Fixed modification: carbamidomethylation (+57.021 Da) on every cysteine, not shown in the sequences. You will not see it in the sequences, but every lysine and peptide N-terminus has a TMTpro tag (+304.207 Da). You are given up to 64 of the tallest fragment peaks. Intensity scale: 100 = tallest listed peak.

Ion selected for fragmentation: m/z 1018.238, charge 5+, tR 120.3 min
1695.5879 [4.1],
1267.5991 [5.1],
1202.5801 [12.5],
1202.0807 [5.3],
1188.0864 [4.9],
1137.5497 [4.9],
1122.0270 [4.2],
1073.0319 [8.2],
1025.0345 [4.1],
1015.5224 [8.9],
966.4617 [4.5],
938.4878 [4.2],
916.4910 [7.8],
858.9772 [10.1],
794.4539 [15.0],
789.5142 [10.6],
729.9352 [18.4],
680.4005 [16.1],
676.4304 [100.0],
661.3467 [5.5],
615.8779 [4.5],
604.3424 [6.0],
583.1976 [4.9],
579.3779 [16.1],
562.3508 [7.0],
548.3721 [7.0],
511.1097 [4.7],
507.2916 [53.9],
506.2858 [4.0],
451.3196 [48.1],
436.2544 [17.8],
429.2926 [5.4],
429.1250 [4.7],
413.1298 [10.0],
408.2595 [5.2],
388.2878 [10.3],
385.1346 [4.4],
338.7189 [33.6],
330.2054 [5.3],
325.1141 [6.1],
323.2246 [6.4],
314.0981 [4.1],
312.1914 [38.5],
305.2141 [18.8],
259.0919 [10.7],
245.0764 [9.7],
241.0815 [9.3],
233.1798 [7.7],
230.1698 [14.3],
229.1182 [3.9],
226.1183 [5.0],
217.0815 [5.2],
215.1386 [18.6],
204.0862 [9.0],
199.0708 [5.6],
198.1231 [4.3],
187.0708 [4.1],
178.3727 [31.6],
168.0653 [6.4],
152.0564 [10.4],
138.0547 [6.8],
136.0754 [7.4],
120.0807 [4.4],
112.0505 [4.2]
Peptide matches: {"MAPPPKEVEEDS(ph)EDEEMSEDEDDS(ph)S(ph)GEEEVVIPQK": "45%", "MAPPPKEVEEDS(ph)EDEEMS(ph)EDEDDS(ph)SGEEEVVIPQK": "25%", "MAPPPKEVEEDS(ph)EDEEMS(ph)EDEDDSS(ph)GEEEVVIPQK": "25%"}
The doubt is over which residue is modified.
From protein: Nucleolin (Ncl, P09405) | Protein positions: 17-51 | Species: Mus musculus
Fragment ions (best match): {"187.0708": "internal GE", "198.1231": "internal PQ-CO", "199.0708": "internal SE-H2O", "217.0815": "internal SE", "226.1183": "internal PQ", "229.1182": "internal EV", "241.0815": "internal EE-H2O", "245.0764": "internal ED", "259.0919": "internal EE", "305.2141": "tag ion", "330.2054": "y3-NH3++", "338.7189": "y3++", "408.2595": "a1", "436.2544": "b1", "451.3196": "y1", "507.2916": "b2", "562.3508": "y2-NH3", "579.3779": "y2", "604.3424": "b3", "615.8779": "b6++", "676.4304": "y3", "680.4005": "b7++", "729.9352": "b8++", "789.5142": "y4", "794.4539": "b9++", "858.9772": "b10++", "916.4910": "b11++", "1015.5224": "b13-H3PO4++", "1073.0319": "b14-H3PO4++", "1122.0270": "b14++", "1137.5497": "b15-H3PO4++", "1202.0807": "b16-H3PO4++", "1202.5801": "b16-H3PO4++ 13C", "1267.5991": "b17-H3PO4++"}

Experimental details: Organism: Mus musculus. Sample conditions: material: pancreas tissue; extract: phosphopeptide enrichment (Fe-NTA). The protein sample was treated with trypsin for digestion. Spectra from Orbitrap Fusion Lumos, fragmentation method HCD.